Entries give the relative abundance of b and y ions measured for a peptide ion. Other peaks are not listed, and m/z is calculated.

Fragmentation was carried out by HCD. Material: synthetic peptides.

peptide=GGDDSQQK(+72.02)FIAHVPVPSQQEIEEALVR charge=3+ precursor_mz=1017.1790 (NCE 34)
115.050 = 5 (b2)
175.119 = 34 (y1)
230.077 = 13 (b3)
274.187 = 8 (y2)
294.179 = 10 (y5(2+))
345.104 = 9 (b4)
387.271 = 8 (y3)
432.136 = 10 (b5)
458.309 = 19 (y4)
560.195 = 7 (b6)
587.351 = 16 (y5)
688.253 = 4 (b7)
699.865 = 31 (y12(2+))
716.394 = 25 (y6)
728.347 = 5 (b13(2+))
829.478 = 28 (y7)
888.369 = 6 (b8)
958.520 = 25 (y8)
1086.579 = 32 (y9)
1214.638 = 8 (y10)
1219.559 = 6 (b11)
1301.670 = 16 (y11)
1356.618 = 11 (b12)
1398.722 = 100 (y12)
1455.686 = 11 (b13)
1497.791 = 9 (y13)
1594.844 = 82 (y14)
1651.807 = 12 (b15)
1693.912 = 7 (y15)

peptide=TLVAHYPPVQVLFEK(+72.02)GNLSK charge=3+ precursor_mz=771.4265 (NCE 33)
147.113 = 32 (y1)
215.139 = 27 (b2)
234.145 = 28 (y2)
314.207 = 6 (b3)
347.229 = 10 (y3)
391.713 = 20 (b7(2+))
440.240 = 28 (b8(2+))
461.272 = 9 (y4)
489.774 = 9 (b9(2+))
497.764 = 10 (y8(2+))
518.293 = 42 (y5)
522.303 = 20 (b5)
553.803 = 42 (b10(2+))
554.306 = 24 (y9(2+))
603.338 = 16 (b11(2+))
603.840 = 8 (y10(2+))
685.367 = 71 (b6)
718.409 = 39 (y6)
782.420 = 15 (b7)
847.452 = 41 (y7)
978.541 = 54 (b9)
994.520 = 100 (y8)
1106.599 = 52 (b10)
1107.604 = 81 (y9)
1205.668 = 15 (b11)
1206.673 = 30 (y10)
1318.752 = 5 (b12)
1334.731 = 7 (y11)

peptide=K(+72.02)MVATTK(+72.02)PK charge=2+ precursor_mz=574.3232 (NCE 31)
147.113 = 48 (y1)
244.166 = 43 (y2)
332.164 = 48 (b2)
359.211 = 1 (y6(2+))
431.232 = 33 (b3)
444.282 = 16 (y3)
474.265 = 7 (y8(2+))
501.270 = 1 (b8(2+))
502.269 = 1 (b4)
545.329 = 11 (y4)
603.317 = 1 (b5)
646.377 = 26 (y5)
717.414 = 64 (y6)
816.483 = 100 (y7)
904.481 = 2 (b7)
947.523 = 23 (y8)

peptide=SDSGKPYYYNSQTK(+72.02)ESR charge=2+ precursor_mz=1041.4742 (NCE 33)
262.151 = 7 (y2)
692.357 = 17 (y5)
804.370 = 7 (y12(2+))
1021.491 = 21 (y8)
1184.554 = 29 (y9)
1347.618 = 20 (y10)
1510.681 = 10 (y11)
1607.734 = 100 (y12)

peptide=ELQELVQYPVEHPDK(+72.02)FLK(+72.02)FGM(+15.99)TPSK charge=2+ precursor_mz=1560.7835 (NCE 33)
147.113 = 7 (y1)
234.145 = 30 (y2)
243.134 = 21 (b2)
331.198 = 100 (y3)
371.193 = 98 (b3)
432.245 = 31 (y4)
500.235 = 80 (b4)
613.319 = 81 (b5)
636.302 = 33 (y6)
712.388 = 54 (b6)
783.371 = 39 (y7)
840.446 = 19 (b7)
983.487 = 12 (y8)
1003.509 = 22 (b8)
1059.532 = 20 (y17(2+))
1096.571 = 13 (y9)
1141.064 = 10 (y18(2+))
1243.639 = 13 (y10)
1465.732 = 12 (b12)
1655.835 = 25 (y13)
1792.894 = 9 (y14)

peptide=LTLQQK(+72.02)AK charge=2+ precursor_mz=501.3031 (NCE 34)
147.113 = 21 (y1)
215.139 = 43 (b2)
218.150 = 17 (y2)
337.695 = 3 (y5(2+))
394.237 = 8 (y6(2+))
418.266 = 33 (y3)
546.325 = 45 (y4)
674.383 = 59 (y5)
787.467 = 100 (y6)
888.515 = 53 (y7)

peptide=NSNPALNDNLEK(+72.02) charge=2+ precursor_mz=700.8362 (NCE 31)
202.082 = 79 (b2)
316.125 = 56 (b3)
348.177 = 11 (y2)
461.261 = 4 (y3)
484.215 = 2 (b5)
543.277 = 45 (y9(2+))
575.304 = 16 (y4)
597.299 = 2 (b6)
600.299 = 10 (y10(2+))
690.330 = 9 (y5)
711.342 = 2 (b7)
804.373 = 39 (y6)
826.369 = 20 (b8)
917.457 = 28 (y7)
940.412 = 1 (b9)
988.495 = 21 (y8)
1053.496 = 1 (b10)
1085.547 = 100 (y9)
1199.590 = 12 (y10)